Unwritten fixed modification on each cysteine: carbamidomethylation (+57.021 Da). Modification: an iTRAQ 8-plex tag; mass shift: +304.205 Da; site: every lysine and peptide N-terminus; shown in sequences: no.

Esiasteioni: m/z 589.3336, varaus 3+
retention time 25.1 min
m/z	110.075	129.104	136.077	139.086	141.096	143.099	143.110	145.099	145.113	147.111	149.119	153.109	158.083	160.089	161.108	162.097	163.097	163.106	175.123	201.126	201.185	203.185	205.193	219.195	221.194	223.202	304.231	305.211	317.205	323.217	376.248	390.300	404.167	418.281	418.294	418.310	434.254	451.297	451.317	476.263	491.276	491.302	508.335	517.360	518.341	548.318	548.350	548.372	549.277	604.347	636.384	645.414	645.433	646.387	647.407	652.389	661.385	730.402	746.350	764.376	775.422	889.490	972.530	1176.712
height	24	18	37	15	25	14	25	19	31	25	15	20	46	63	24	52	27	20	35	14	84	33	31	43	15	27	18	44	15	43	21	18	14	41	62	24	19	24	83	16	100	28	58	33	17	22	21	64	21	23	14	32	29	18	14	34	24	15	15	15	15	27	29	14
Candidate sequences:
- IVEQDTMPPK 99%
Chemical formula: C64[13C]14H132N18[15N]2O23S | Theoretical neutral mass: 1764.9905 Da | Mass error: -6.5 ppm | Intensity explained: 23% | Cleavages seen: 6 of 9 | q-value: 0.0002 | Neutral mass: 1764.979 Da | Order not fixed by the main ion series: E3-D5, T6-M7
Fragment ions: 305.21: intact tag; 323.22: y3++; 390.30: a1; 418.29: b1; 451.32: y1; 517.36: b2; 548.37: y2; 645.41: y3; 889.49: b5; 972.53: b6-H2O

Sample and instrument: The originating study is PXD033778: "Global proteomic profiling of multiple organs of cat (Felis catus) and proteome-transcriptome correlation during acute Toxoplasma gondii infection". Taxonomy: Felis catus. Protease for the digest: trypsin. Measured on TripleTOF 5600.